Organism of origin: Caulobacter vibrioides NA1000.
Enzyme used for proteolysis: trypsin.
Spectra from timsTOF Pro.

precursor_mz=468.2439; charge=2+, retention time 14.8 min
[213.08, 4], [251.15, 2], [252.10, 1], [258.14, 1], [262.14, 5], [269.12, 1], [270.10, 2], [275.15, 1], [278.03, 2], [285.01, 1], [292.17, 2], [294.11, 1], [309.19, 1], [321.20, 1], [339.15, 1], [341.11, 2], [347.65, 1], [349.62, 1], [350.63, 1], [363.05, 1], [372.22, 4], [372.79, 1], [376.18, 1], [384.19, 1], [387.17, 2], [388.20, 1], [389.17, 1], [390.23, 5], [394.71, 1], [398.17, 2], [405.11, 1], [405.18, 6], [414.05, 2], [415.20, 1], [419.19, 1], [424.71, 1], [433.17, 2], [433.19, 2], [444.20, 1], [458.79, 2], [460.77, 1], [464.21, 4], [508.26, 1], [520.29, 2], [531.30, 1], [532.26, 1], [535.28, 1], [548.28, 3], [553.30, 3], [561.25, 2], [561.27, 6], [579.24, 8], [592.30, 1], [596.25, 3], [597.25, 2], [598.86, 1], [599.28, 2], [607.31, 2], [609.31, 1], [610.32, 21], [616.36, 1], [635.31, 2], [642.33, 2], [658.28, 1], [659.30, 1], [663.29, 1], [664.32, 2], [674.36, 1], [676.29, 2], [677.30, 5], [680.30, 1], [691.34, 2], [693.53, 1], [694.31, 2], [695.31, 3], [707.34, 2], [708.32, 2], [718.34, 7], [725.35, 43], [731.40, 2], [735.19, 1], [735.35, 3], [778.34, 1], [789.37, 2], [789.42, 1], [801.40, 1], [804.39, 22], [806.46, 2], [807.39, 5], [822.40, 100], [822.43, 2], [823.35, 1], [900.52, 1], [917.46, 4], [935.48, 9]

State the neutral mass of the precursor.
It comes to 934.473 Da, via (m/z − 1.00728) × 2.

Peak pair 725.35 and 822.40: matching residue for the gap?
The spacing of 97.05 matches proline (P), whose residue mass is 97.05.

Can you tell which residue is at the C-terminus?
K, that is, lysine.

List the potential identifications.
LPDGYKDK
Posterior probability: 99%

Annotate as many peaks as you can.
262.14 -> y2 | 292.17 -> internal YK | 372.22 -> y3-H2O | 390.23 -> y3 | 433.17 -> internal PDGY | 464.21 -> internal DGYK | 535.28 -> y4-H2O | 553.30 -> y4 | 561.27 -> internal PDGYK | 592.30 -> y5-H2O | 610.32 -> y5 | 674.36 -> b6 | 676.29 -> internal PDGYKD | 707.34 -> y6-H2O | 708.32 -> y6-NH3 | 725.35 -> y6 | 789.37 -> b7 | 804.39 -> y7-H2O | 822.40 -> y7 | 935.48 -> precursor

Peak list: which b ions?
b6 and b7.

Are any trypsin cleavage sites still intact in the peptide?
Number missed: 1, directly after K6.